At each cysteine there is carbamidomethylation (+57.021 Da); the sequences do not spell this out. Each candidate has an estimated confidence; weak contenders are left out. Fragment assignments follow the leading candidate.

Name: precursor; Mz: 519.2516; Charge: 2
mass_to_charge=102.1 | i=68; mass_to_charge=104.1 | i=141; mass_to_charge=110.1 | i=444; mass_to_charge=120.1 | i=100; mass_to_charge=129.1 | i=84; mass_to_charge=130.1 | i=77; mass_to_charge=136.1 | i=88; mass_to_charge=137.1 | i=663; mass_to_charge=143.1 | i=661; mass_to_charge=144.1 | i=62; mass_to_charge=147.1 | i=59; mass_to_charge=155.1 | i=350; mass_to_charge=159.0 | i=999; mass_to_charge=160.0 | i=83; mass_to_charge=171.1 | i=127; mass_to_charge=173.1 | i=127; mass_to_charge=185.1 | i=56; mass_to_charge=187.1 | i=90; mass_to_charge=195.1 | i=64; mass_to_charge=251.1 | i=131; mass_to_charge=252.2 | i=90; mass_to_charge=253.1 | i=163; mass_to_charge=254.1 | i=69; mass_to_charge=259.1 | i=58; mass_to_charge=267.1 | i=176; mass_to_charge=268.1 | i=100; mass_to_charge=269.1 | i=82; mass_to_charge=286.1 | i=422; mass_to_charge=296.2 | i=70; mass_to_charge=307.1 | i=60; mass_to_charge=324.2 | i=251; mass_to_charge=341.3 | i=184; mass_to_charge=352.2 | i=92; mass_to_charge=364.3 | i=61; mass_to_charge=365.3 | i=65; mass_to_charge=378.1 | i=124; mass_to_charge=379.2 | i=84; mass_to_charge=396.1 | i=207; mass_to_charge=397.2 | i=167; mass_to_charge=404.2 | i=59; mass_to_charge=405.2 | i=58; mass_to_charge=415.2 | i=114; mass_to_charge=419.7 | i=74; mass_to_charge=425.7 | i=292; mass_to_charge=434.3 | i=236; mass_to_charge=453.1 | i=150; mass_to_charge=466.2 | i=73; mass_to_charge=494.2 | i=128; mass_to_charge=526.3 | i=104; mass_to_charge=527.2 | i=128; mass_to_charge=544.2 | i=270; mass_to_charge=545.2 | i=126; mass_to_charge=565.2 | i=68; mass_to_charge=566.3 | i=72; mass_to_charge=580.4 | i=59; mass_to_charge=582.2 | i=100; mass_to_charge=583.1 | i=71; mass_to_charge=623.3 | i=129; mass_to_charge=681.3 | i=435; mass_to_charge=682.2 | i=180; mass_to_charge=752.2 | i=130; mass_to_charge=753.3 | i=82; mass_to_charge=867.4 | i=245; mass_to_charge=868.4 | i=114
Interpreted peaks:
y1: 155.1
y2: 286.1
y3: 415.2
y4: 544.2
y5: 681.3
y5(2+): 341.3
y6: 867.4
y6(2+): 434.3
b2: 171.1
b4: 494.2
b5: 623.3
b6: 752.2
y1-H2O: 137.1
y4-NH3: 527.2
a2: 143.1
a4: 466.2
imm. M: 104.1
imm. H: 110.1
imm. W: 159.0
y4 M+1: 545.2
y5 M+1: 682.2
b6 M+1: 753.3
y6 M+1: 868.4
Leading candidate: GLWHEEMK[Label:13C(6)15N(2)]
Certainty: 0.99
Chemical formula: C40[13C]6H68N10[15N]2O13S
Calculated mass: 1036.4892 Da
Mass error: -0.5 ppm
Bond coverage: 6 of 7
Protein match: Ribonucleoside-diphosphate reductase large subunit (RRM1, P23921)
Position in protein: 649-656

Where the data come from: The sample material stems from Homo sapiens. The spectra were recorded on Orbitrap Fusion. Expect fragment mass errors of up to 0.5 m/z.